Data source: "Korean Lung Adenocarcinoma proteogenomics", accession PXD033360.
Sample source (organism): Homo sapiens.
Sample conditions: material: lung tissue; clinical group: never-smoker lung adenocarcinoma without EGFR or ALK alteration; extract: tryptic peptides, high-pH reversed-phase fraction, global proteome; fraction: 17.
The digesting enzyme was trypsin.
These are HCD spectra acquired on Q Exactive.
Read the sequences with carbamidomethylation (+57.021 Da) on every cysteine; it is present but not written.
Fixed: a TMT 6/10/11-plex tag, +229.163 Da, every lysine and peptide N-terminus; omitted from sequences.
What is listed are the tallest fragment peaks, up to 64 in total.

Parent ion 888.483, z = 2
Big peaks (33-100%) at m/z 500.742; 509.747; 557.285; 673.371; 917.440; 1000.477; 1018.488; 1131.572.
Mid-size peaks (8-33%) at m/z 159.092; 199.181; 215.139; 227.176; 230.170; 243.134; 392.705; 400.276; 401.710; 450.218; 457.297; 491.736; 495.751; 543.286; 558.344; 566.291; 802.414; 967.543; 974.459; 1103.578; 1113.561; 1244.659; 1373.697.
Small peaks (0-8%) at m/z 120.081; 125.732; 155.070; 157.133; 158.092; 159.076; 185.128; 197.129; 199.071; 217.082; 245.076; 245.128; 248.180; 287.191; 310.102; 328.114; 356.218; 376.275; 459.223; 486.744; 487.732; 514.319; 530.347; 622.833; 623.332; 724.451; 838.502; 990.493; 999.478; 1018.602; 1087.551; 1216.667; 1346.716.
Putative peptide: GLGTDEDTLIEILAS 0.90
Elemental formula: C74[13C]4H131N16[15N]O29
Cleavages seen: 11 of 14
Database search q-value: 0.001
Measured neutral mass: 1774.951 Da
Termini: one end was not made by the enzyme
Marked peaks: b8 = 1018.488 | b9 = 1131.572 | b8-H2O = 1000.477 | b7 = 917.440 | b5 = 673.371 | b11 = 1373.697 | int(IE) = 243.134 | b6 = 802.414 | b4 = 558.344 | b10 = 1244.659 | int(TL) = 215.139 | b9-H2O = 1113.561 | y10 = 1103.578 | int(LI) = 227.176 | int(LI-CO) = 199.181 | b3 = 457.297 | b2 = 400.276 | cleaved tag = 230.170 | int(DE) = 245.076 | int(LIE) = 356.218 | int(TD-H2O) = 199.071 | int(TL-H2O) = 197.129 | b1 = 287.191 | int(LA) = 185.128 | a8 = 990.493 | a10 = 1216.667 | y2-H2O = 159.076 | int(LA-CO) = 157.133 | a4 = 530.347 | int(TD) = 217.082